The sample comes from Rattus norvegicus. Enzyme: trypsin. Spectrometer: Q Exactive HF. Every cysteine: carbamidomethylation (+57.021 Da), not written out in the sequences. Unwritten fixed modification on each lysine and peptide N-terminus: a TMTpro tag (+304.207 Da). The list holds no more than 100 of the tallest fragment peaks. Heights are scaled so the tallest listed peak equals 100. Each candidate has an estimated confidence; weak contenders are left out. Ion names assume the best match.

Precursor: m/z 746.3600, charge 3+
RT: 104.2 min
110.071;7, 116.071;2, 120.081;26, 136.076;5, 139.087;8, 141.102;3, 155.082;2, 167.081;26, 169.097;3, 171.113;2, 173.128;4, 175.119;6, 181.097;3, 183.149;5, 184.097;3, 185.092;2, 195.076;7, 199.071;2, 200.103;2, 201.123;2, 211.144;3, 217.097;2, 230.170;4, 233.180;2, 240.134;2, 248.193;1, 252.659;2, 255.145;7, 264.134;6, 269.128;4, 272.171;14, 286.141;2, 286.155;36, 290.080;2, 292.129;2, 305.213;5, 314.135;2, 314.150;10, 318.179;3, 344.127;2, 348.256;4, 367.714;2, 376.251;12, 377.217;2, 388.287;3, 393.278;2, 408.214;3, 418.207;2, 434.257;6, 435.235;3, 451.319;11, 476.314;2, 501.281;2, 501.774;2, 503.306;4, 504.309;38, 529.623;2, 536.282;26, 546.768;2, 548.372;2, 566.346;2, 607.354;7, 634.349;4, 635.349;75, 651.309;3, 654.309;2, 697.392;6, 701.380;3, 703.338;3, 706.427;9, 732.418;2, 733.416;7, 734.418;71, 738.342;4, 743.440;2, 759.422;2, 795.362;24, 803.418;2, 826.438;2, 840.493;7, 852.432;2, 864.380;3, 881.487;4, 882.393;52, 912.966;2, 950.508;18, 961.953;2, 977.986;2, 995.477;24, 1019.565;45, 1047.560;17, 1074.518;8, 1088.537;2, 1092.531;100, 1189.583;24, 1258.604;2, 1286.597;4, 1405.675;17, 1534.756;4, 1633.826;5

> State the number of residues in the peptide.
Residue count: 17.

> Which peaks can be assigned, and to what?
175.12 is y1 +R; 272.17 is y2 +P; 435.24 is y3 +Y; 536.28 is y4 +T; 651.31 is y5 +D; 738.34 is y6 +S; 795.36 is y7 +G; 882.39 is y8 +S; 995.48 is y9 +L; 1092.53 is y10 +P; 546.77 is y10++; 1189.58 is y11 +P; 376.25 is b1 +A; 504.31 is b2 +Q; 635.35 is b3 +M; 734.42 is b4 +V; 881.49 is b5 +F; 255.15 is y2-NH3; 418.21 is y3-NH3; 864.38 is y8-H2O; 1074.52 is y10-H2O; 1258.60 is y12-H3PO4; 1405.68 is y13-H3PO4; 703.34 is y13-H3PO4++; 950.51 is b6-H3PO4; 1047.56 is b7-H3PO4; 348.26 is a1; 476.31 is a2; 607.35 is a3; 706.43 is a4; 173.13 is int LS-CO; 183.15 is int PL-CO; 201.12 is int LS; 211.14 is int PL; 120.08 is Imm-F; 136.08 is Imm-Y; 305.21 is intact tag

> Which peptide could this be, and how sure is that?
1. AQMVFS(ph)PPLSGSDTYPR (prob. 99%)

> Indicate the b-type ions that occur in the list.
b1, b2, b3, b4 and b5.

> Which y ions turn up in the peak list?
y1, y2, y3, y4, y5, y6, y7, y8, y9, y10 and y11.

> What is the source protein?
Serine/threonine-protein kinase PAK 5 (Pak5, D4A280), residues 336 to 352.

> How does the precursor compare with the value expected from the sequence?
The computed m/z is 746.3593; the error is therefore +1.0 ppm.